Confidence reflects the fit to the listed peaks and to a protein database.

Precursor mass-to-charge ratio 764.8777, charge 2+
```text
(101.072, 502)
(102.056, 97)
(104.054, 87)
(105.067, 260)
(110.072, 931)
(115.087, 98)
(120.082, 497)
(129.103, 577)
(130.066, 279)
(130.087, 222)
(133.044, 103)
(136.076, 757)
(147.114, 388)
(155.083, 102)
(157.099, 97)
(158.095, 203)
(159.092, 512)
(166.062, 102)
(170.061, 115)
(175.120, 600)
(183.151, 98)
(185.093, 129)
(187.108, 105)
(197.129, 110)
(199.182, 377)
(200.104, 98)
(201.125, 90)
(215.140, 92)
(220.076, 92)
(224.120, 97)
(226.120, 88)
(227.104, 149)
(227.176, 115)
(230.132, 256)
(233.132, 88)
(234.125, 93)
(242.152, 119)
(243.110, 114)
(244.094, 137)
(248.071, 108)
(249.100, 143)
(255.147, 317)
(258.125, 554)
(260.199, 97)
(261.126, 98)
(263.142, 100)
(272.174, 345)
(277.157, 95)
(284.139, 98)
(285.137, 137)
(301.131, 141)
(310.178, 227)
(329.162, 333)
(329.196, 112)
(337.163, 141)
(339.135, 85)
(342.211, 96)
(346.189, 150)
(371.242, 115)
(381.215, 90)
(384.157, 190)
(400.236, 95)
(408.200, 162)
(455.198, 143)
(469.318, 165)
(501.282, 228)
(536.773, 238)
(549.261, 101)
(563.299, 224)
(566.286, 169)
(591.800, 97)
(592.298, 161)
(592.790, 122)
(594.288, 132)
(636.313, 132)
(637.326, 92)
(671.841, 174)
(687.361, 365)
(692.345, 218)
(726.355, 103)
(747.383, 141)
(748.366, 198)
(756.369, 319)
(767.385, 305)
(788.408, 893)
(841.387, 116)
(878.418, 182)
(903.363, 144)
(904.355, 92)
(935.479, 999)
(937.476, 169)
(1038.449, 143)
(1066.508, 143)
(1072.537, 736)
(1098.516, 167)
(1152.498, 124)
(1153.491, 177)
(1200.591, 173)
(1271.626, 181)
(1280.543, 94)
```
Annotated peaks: y1 (175.120), y2 (272.174), y3 (400.236), y4 (501.282), y5 (687.361), y6 (788.408), y7 (935.479), y8 (1072.537), y8++ (536.773), y9 (1200.591), y10 (1271.626), y11++ (671.841), b2 (258.125), b3 (329.162), b5 (594.288), y1-NH3 (158.095), y2-NH3 (255.147), y9-H2O++ (591.800), a2 (230.132), a5 (566.286), precursor-NH3++ (756.369), AQ internal (200.104), QP internal (226.120), HF internal (285.137), AQH internal (337.163), AAQH internal (408.200), imm Q (101.072), imm H (110.072), imm F (120.082), imm W (159.092)
Putative peptide: WAAQHFTWTQPR (confidence 99%)
Modifications: none
Formula: C72H97N21O17
Calculated mass: 1527.7371 Da
Error: +2.4 ppm
Bonds covered: 11 of 11
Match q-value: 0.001
Source protein: Acetolactate synthase (ILV2, A0A1D8PJF9)
Residues: 499-510
Species: Candida albicans
Order not fixed by the main ion series: none

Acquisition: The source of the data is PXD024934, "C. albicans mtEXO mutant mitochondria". The sample was sourced from Candida albicans. Conditions of this sample: material: isolated mitochondria; extract: FASP trypsin digest. The digest was prepared with trypsin. The instrument was LTQ Orbitrap Elite, and the fragmentation method was HCD.